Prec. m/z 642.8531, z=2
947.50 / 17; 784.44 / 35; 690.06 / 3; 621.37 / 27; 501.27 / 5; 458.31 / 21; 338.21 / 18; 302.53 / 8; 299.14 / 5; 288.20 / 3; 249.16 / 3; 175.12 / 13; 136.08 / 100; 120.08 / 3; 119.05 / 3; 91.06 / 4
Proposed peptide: (pyro)-QLLYYYGLLR (99%)
Modified residues: cyclisation to pyroglutamate on the N-terminus
Elemental formula: C64H93N13O15
Monoisotopic mass: 1283.6914 Da
Bonds covered: 6 of 9
Order taken from the database: Q1-L3, G7-L8
Peak annotations: {"y1": 175.12, "y2": 288.20, "y4": 458.31, "y5": 621.37, "y6": 784.44, "y7": 947.50, "b3": 338.21, "b4": 501.27, "imm(Y)": 136.08}

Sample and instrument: Species sampled: Microbacterium sp. Conditions of this sample: strain: HG3. The protein sample was treated with trypsin for digestion. The mass spectrometer used for acquisition was Q Exactive HF.